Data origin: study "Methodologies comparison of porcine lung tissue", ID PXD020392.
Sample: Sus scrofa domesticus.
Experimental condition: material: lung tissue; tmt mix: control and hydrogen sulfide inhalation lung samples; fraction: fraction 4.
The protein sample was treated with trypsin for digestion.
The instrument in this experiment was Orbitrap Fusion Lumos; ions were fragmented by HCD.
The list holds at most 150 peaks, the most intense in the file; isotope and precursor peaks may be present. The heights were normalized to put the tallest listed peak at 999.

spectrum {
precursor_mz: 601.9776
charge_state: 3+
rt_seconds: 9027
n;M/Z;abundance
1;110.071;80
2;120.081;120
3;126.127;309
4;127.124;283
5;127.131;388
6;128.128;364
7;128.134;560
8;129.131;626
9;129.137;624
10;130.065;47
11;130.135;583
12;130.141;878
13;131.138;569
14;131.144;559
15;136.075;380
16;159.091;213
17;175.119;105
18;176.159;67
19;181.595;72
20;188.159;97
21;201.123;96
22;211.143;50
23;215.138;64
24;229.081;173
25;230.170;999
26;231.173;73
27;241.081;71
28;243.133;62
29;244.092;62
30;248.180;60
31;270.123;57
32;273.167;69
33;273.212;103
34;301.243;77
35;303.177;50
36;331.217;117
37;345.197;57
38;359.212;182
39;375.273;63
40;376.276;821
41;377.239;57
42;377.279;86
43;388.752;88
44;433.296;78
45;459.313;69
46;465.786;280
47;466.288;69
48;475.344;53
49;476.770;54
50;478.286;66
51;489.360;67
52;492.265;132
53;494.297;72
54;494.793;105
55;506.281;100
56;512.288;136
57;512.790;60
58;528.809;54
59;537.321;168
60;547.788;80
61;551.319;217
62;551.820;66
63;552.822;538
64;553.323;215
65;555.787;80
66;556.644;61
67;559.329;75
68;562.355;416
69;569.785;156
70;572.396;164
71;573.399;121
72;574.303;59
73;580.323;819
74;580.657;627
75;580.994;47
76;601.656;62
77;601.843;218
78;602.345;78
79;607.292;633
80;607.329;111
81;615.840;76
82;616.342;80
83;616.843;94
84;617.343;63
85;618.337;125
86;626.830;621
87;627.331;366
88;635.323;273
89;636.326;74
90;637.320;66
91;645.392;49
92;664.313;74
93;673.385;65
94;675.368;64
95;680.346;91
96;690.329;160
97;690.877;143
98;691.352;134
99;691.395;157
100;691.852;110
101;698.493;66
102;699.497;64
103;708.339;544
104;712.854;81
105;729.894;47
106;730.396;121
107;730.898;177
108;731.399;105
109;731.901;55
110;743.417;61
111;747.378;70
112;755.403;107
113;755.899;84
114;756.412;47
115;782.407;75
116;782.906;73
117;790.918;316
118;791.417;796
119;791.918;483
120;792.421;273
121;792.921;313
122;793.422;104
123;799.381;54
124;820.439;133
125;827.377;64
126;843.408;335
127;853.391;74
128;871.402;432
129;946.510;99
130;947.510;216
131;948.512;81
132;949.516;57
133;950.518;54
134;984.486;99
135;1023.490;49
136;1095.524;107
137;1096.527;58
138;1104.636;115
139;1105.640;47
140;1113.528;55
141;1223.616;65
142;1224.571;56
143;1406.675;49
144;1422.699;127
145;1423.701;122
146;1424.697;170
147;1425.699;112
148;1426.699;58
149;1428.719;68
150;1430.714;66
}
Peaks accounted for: y1 +K[+229.1629] (376.276), y2 +W (562.355), y3 +E (691.395), y4 +E (820.439), b1 +[+229.1629]-F (377.239), b2 +D (492.265), b3 +D (607.292), b4 +T (708.339), b5 +Y (871.402), b6 +L (984.486), b7 +E (1113.528), y2-NH3(2+) (273.167), y3-H2O (673.385), b4-H2O (690.329), b5-H2O (853.391), b7-H2O (1095.524), b8-H2O (1224.571), a4 (680.346), a5 (843.408), imm. F (120.081), imm. Y (136.075), imm. W (159.091), whole tag (230.170), reporter ion (126.127), reporter ion (127.124), reporter ion (127.131), reporter ion (128.128), reporter ion (128.134), reporter ion (129.131), reporter ion (129.137), reporter ion (130.135), reporter ion (130.141), reporter ion (131.138), reporter ion (131.144), whole tag iso1 (231.173), y1 iso1 (377.279), b7-H2O iso1 (1096.527)
Shortlist:
  [+229.1629]-FDDTYLEEWK[+229.1629] [99%]
Modifications: a TMT 6/10/11-plex tag on the N-terminus and a TMT 6/10/11-plex tag on K10
Calculated mass: 1802.9133 Da
Backbone bonds with an ion: 9 of 9
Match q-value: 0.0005
Neutral mass: 1802.911 Da